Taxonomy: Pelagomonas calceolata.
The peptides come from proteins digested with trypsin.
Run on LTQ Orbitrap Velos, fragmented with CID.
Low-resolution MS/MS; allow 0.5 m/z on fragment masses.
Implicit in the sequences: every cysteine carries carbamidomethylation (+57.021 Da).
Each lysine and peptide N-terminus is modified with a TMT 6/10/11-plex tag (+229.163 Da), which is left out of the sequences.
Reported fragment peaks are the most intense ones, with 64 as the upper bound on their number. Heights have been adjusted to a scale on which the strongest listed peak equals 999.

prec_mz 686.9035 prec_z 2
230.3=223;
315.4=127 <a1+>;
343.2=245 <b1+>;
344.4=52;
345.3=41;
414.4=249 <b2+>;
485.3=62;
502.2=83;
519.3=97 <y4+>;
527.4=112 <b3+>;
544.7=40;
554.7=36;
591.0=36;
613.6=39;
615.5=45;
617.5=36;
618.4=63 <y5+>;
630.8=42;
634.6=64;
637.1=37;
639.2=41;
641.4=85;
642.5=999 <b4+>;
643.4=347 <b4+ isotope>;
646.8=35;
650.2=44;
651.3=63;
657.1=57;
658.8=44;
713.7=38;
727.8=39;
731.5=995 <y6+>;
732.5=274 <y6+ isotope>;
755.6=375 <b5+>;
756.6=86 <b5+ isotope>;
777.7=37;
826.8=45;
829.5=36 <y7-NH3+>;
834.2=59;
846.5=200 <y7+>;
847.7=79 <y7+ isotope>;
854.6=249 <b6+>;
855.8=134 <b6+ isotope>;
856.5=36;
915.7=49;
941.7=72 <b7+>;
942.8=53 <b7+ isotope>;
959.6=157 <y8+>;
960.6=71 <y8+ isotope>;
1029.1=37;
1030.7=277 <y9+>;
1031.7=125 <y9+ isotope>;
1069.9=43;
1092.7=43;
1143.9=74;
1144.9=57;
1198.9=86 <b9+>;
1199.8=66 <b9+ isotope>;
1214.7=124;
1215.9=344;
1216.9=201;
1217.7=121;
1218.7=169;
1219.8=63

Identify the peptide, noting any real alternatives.
1. LALDLVSQER: 99%